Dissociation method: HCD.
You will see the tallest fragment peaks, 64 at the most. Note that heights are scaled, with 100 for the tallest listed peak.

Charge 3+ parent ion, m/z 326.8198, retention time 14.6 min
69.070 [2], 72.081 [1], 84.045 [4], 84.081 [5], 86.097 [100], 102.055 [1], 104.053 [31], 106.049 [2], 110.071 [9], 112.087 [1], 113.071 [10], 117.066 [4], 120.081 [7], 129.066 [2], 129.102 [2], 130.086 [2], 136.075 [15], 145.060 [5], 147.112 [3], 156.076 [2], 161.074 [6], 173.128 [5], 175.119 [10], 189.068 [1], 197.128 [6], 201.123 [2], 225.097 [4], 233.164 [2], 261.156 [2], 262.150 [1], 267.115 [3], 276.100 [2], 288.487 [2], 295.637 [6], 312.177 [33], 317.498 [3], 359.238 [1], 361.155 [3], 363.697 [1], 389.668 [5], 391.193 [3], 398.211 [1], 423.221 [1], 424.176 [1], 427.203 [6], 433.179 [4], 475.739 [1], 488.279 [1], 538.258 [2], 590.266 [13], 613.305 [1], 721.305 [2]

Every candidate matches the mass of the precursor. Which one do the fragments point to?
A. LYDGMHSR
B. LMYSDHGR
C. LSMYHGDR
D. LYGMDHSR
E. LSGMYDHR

Select E (LSGMYDHR). Matched b and y ion counts: 3 for A, 2 for B, 4 for C, 3 for D and 10 for E.

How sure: 99%
Assignments: y1 (175.119) | y2 (312.177) | y3 (427.203) | y4 (590.266) | y4^2 (295.637) | y5 (721.305) | y5^2 (361.155) | y6^2 (389.668) | y7^2 (433.179) | b2 (201.123) | y7-18^2 (424.176) | a2 (173.128) | SG-28 internal (117.066) | SG internal (145.060) | GM-28 internal (161.074) | GM internal (189.068) | SGM internal (276.100) | immonium L/I (86.097) | immonium M (104.053) | immonium H (110.071) | immonium R-17 (112.087) | immonium Y (136.075)